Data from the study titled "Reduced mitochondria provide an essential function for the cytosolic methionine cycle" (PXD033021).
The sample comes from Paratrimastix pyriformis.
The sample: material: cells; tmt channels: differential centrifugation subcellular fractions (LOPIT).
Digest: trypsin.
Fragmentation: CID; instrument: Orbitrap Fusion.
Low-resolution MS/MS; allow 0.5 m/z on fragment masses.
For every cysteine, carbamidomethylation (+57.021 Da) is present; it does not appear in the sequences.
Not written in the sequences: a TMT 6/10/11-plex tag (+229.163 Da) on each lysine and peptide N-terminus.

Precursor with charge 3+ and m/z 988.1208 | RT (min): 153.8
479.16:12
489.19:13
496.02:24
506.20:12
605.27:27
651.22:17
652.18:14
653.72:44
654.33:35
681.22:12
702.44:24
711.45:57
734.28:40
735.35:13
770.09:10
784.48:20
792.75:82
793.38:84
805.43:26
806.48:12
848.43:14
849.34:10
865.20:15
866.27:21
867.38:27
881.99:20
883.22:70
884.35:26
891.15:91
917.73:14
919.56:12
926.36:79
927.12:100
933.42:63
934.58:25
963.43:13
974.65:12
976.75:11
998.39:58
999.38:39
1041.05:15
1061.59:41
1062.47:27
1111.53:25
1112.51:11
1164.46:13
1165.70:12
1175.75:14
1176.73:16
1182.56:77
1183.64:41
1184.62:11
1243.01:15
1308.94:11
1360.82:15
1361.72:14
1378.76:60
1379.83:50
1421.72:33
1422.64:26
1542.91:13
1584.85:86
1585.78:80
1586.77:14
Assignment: EFVEAQGANMDYPVAIDPSGYMNTN
Posterior probability: 99%
Mods: only the fixed ones; Molecular formula: C126[13C]4H193N30[15N]O44S2; Calculated mass: 2961.3364 Da; Precursor mass error: +1.4 ppm; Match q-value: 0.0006; Protein: Thiol-disulfide oxidoreductase ResA (PAPYR_6216, A0ABQ8UIR7); Protein's organism: Paratrimastix pyriformis; Precursor neutral mass: 2961.341 Da; Specificity: one end was not made by the enzyme
Peak assignments:
  479.16 y4
  883.22 y8
  998.39 y9
  1111.53 y10
  1182.56 y11
  1378.76 y13
  506.20 b2
  605.27 b3
  734.28 b4
  805.43 b5
  933.42 b6
  1061.59 b8
  1175.75 b9
  1421.72 b11
  1584.85 b12
  792.75 b12²⁺
  891.15 b14²⁺
  926.36 b15²⁺
  1243.01 b21²⁺
  866.27 y8-NH3
  1164.46 y11-H2O
  881.99 b14-H2O²⁺
  917.73 b15-H2O²⁺
  735.35 b4 M+1
  806.48 b5 M+1
  884.35 y8 M+1
  934.58 b6 M+1
  999.38 y9 M+1
  1062.47 b8 M+1
  1112.51 y10 M+1
  1183.64 y11 M+1
  1379.83 y13 M+1
  1422.64 b11 M+1
  1585.78 b12 M+1